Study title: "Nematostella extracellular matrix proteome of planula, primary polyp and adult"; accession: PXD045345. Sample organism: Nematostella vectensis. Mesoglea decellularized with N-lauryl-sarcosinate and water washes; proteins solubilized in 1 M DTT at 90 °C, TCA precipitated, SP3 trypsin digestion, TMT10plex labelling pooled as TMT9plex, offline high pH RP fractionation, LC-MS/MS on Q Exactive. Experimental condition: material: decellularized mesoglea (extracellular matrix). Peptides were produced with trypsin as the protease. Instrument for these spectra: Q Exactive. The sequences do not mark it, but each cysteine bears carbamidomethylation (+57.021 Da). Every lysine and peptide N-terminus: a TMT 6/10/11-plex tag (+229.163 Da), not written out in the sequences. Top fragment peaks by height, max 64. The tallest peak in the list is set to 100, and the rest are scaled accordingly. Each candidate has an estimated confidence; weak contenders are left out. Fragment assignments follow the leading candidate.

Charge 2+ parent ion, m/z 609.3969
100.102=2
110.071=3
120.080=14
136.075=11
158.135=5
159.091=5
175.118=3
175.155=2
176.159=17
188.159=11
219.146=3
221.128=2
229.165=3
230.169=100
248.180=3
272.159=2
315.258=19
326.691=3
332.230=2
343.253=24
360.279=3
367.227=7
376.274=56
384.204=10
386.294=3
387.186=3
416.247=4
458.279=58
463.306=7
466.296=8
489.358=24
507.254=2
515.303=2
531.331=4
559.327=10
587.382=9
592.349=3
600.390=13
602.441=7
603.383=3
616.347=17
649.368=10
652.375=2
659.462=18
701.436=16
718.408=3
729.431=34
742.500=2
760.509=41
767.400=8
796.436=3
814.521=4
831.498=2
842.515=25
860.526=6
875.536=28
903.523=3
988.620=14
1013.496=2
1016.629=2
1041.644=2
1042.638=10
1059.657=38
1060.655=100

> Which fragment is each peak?
376.274 → y1
489.358 → y2
602.441 → y3
659.462 → y4
760.509 → y5
875.536 → y6
343.253 → b1
458.279 → b2
559.327 → b3
616.347 → b4
729.431 → b5
842.515 → b6
742.500 → y5-H2O
315.258 → a1
531.331 → a3
701.436 → a5
814.521 → a6
600.390 → precursor-H2O++
272.159 → internal TGL
387.186 → internal DTGL
230.169 → tag ion

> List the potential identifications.
LDTGLIK
Match probability: 0.99
Other possibilities: -

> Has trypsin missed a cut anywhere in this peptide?
No.

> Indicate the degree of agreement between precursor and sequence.
The m/z calculates to 609.3971, so the error is -0.3 ppm.